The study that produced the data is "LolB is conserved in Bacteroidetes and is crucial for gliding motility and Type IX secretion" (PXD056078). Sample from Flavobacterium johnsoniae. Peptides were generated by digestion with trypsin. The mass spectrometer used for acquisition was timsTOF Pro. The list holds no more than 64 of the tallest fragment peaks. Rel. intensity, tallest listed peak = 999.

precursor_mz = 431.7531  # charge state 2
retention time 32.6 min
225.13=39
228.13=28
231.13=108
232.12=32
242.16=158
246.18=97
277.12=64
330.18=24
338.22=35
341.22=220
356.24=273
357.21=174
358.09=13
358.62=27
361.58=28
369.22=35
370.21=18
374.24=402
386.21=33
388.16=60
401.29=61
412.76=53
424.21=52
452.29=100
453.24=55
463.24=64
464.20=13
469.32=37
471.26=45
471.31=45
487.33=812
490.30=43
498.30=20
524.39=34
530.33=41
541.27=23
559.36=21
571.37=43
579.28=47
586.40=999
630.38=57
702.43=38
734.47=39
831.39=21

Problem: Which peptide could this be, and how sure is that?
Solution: EFVIQVK
How sure: probable

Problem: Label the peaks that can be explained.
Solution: 228.13 [int(QV)], 246.18 [y2], 277.12 [b2], 341.22 [int(VIQ)], 357.21 [y3-NH3], 374.24 [y3], 469.32 [y4-H2O], 471.26 [b4-H2O], 487.33 [y4], 586.40 [y5]